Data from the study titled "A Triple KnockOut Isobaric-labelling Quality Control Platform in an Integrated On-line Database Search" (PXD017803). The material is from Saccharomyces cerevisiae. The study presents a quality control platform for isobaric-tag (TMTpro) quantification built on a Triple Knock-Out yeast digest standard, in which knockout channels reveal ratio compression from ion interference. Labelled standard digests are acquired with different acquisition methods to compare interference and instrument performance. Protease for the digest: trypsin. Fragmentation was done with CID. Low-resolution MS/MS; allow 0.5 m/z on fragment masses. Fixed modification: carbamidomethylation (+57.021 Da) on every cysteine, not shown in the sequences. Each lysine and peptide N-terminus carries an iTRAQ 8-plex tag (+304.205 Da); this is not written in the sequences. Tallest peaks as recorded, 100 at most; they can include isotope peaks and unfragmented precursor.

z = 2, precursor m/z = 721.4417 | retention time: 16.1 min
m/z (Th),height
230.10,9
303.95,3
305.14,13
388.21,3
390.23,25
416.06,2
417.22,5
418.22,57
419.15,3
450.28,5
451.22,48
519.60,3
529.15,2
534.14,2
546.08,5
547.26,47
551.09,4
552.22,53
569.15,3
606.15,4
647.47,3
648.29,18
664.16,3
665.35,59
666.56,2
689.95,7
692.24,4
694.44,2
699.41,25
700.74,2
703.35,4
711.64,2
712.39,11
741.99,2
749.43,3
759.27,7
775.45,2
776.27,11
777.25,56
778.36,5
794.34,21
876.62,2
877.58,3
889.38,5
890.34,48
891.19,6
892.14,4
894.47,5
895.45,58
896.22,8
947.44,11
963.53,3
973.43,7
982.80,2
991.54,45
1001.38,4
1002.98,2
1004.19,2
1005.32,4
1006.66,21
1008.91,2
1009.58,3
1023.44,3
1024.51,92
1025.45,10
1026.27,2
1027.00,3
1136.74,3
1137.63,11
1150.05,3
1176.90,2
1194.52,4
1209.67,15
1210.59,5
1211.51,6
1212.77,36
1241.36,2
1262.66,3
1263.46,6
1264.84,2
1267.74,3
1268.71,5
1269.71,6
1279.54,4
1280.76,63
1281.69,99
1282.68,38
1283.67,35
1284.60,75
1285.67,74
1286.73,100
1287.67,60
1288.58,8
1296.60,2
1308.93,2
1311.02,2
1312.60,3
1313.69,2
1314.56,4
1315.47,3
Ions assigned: 451.22: y1 +K | 552.22: y2 +T | 665.35: y3 +L | 794.34: y4 +E | 895.45: y5 +T | 1024.51: y6 +E | 418.22: b1 +I | 547.26: b2 +E | 648.29: b3 +T | 777.25: b4 +E | 890.34: b5 +L | 991.54: b6 +T | 759.27: b4-H2O | 973.43: b6-H2O | 390.23: a1 | 712.39: prec-H2O(2+) | 419.15: b1 13C | 778.36: b4 13C | 891.19: b5 13C | 1025.45: y6 13C
Top hit: IETELTK (prob. 99%)
Precursor mass error: +2.7 ppm; Explained intensity: 43%; Bonds covered: 6 of 6; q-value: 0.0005; Observed mass: 1440.869 Da; Order not fixed by the main ion series: none